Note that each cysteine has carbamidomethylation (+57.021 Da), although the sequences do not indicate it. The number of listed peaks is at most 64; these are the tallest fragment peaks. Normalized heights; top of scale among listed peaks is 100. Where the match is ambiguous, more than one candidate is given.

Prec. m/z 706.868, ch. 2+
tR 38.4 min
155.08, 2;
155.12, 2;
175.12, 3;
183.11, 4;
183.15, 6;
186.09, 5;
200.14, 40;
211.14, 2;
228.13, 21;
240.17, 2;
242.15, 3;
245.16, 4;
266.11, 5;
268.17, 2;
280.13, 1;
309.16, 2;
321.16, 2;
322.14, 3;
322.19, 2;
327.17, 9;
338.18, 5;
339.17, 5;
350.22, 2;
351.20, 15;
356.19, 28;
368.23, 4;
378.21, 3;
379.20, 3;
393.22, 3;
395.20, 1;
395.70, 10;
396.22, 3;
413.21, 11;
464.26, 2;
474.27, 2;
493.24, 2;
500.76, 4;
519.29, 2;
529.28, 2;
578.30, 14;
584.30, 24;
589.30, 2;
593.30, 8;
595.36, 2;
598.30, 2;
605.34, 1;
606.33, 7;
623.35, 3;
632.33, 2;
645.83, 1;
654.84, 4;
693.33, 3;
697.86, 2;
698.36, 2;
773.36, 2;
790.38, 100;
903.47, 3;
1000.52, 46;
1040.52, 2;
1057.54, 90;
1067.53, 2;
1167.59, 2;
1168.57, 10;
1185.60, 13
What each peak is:
  155.08 int(GP)
  175.12 y1
  183.15 int(PI-28)
  186.09 int(QG)
  200.14 a2
  211.14 int(PI)
  228.13 b2
  242.15 int(LQ)
  268.17 int(GPI)
  322.19 y2
  338.18 b3-18
  339.17 b3-17
  356.19 b3
  393.22 y3
  395.20 b4-18
  395.70 y7(2+)
  396.22 int(LQGP)
  413.21 b4
  464.26 y4
  493.24 b5-17
  500.76 y9(2+)
  529.28 y10(2+)
  578.30 y5
  584.30 y11-18(2+)
  593.30 y11(2+)
  595.36 a6
  605.34 b6-18
  606.33 b6-17
  623.35 b6
  693.33 y6
  697.86 p-18(2+)
  698.36 p-17(2+)
  773.36 y7-17
  790.38 y7
  903.47 y8
  1000.52 y9
  1040.52 y10-17
  1057.54 y10
  1167.59 y11-18
  1168.57 y11-17
  1185.60 y11
Match: NLQGPIPDNAAFR
Probability: 0.99
Close rivals: none
Modifications: none
Calculated mass: 1411.7208 Da
Bonds covered: 11 of 12
Precursor neutral mass: 1411.721 Da
Order taken from the database: N1-L2

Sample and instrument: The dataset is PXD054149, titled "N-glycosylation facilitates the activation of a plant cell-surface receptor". The origin of the sample is Arabidopsis thaliana. MIK2-HA immunopurified from 35S::MIK2-HA seedlings with anti-HA agarose, SDS-PAGE gel band in-gel trypsin digestion; nano-LC C18 60-min gradient, Orbitrap Fusion Lumos DDA with HCD-product-dependent EThcD for glycopeptides. Recorded for this sample: material: seedlings, MIK2-HA gel band; genotype: 35S::MIK2-HA overexpression; time: 2 weeks; medium: 1/2 MS plates; extract: anti-HA immunoprecipitation, in-gel trypsin digest. The digestion used trypsin. Precursors were fragmented using HCD; instrument: Orbitrap Fusion Lumos.